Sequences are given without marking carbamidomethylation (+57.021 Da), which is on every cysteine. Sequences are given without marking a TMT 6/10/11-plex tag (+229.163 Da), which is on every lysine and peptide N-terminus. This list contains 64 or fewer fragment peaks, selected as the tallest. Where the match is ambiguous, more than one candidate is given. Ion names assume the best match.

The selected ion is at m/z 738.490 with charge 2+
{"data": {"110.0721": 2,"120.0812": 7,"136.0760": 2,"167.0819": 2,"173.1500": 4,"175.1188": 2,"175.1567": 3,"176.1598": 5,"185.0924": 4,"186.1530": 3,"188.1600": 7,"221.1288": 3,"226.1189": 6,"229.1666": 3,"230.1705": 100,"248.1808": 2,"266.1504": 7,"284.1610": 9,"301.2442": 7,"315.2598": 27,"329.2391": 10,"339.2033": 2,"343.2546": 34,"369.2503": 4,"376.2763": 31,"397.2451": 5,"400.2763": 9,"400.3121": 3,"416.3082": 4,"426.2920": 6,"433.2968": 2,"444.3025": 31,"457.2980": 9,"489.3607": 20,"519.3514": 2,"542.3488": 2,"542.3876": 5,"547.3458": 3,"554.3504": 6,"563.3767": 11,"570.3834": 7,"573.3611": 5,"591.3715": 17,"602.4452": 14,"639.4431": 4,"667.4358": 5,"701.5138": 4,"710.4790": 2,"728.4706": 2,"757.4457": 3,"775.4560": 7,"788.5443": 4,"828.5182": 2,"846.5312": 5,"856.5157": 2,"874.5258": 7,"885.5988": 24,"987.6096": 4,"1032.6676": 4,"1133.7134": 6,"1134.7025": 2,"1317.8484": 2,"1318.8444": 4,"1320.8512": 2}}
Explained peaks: intact tag 230.1705, b1 343.2546, y1 376.2763, b2 444.3025, a1 315.2598, y6 885.5988, y2 489.3607, b3 591.3715, y3 602.4452, a3 563.3767, int PSV 284.1610, b6 874.5258, b5 775.4560, int PSV-H2O 266.1504, Imm-F 120.0812, b2-H2O 426.2920, y8 1133.7134, int PSVI 397.2451, a6 846.5312, b3-H2O 573.3611, y7 1032.6676, b7 987.6096, y5 788.5443, int PS 185.0924, a2 416.3082, y4 701.5138, b5-H2O 757.4457, b6-H2O 856.5157, int PS-H2O 167.0819
Shortlist:
  ITFPSVILK	0.99
Modifications: only the fixed ones
Formula: C66[13C]8H124N12[15N]2O16
Calculated mass: 1474.9529 Da
Bond coverage: 8 of 8
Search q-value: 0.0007
Source protein: NADH dehydrogenase [ubiquinone] 1 beta subcomplex subunit 3 (Ndufb3, Q9CQZ6)
Protein's organism: Mus musculus
Neutral mass: 1474.965 Da
Peptide ends: one end was not made by the enzyme
Stretches of unproven order: none

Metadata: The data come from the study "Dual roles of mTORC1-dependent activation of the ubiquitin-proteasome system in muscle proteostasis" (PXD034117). Sample organism: Mus musculus. Sample details: material: skeletal muscle. The peptides come from proteins digested with trypsin. Data were collected on Q Exactive HF.